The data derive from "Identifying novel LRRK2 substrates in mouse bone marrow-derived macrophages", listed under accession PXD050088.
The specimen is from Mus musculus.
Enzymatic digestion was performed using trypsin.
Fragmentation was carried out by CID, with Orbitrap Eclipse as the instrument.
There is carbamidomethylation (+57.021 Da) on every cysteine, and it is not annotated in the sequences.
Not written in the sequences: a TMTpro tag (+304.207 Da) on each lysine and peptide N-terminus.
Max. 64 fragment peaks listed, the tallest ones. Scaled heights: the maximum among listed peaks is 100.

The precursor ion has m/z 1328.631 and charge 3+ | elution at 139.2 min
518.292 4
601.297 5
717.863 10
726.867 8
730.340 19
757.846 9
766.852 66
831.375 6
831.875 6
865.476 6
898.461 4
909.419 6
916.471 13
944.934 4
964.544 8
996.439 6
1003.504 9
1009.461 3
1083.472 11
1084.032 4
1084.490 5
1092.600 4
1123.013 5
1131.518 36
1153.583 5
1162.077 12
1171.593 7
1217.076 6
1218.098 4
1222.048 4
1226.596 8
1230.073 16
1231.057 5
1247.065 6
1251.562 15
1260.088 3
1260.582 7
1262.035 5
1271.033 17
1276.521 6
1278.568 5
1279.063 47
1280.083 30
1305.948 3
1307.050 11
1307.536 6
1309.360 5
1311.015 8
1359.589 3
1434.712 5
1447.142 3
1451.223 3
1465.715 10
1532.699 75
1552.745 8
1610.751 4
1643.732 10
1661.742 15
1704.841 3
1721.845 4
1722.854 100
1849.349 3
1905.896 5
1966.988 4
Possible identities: {"QVM(+15.99)SVVQDEESGLPFEAGVEPPSPAS(+79.97)PDSVTELR": 0.55, "QVM(+15.99)SVVQDEESGLPFEAGVEPPS(+79.97)PASPDSVTELR": 0.25, "QVM(+15.99)SVVQDEESGLPFEAGVEPPSPASPDS(+79.97)VTELR": 0.05}
The doubt is over which residue is modified.
From protein: Protein Niban 2 (Niban2, Q8R1F1)
Species: Mus musculus
Identified fragments under the best match:
518.292 4 y4
601.297 5 internal-PFEAGV
717.863 10 y14-H3PO4²⁺
726.867 8 unknown
730.340 19 unknown
757.846 9 y14-H2O²⁺
766.852 66 y14²⁺
831.375 6 y15²⁺
831.875 6 y15²⁺ iso1
865.476 6 b5
898.461 4 y8-H2O
909.419 6 y17²⁺
916.471 13 y8
944.934 4 y18²⁺
964.544 8 b6
996.439 6 unknown
1003.504 9 unknown
1009.461 3 y19²⁺
1083.472 11 y9
1084.032 4 unknown
1084.490 5 unknown
1092.600 4 b7
1123.013 5 y21-NH3²⁺
1131.518 36 y21²⁺
1153.583 5 y11-H3PO4
1162.077 12 unknown
1171.593 7 unknown
1217.076 6 unknown
1218.098 4 unknown
1222.048 4 unknown
1226.596 8 unknown
1230.073 16 unknown
1231.057 5 unknown
1247.065 6 unknown
1251.562 15 y11
1260.088 3 y24²⁺
1260.582 7 y24²⁺ iso1
1262.035 5 unknown
1271.033 17 unknown
1276.521 6 unknown
1278.568 5 unknown
1279.063 47 unknown
1280.083 30 unknown
1305.948 3 unknown
1307.050 11 unknown
1307.536 6 unknown
1309.360 5 unknown
1311.015 8 unknown
1359.589 3 unknown
1434.712 5 y14-H3PO4
1447.142 3 unknown
1451.223 3 unknown
1465.715 10 b10
1532.699 75 y14
1552.745 8 b11
1610.751 4 unknown
1643.732 10 y15-H2O
1661.742 15 y15
1704.841 3 b13-H2O
1721.845 4 unknown
1722.854 100 b13
1849.349 3 unknown
1905.896 5 unknown
1966.988 4 b15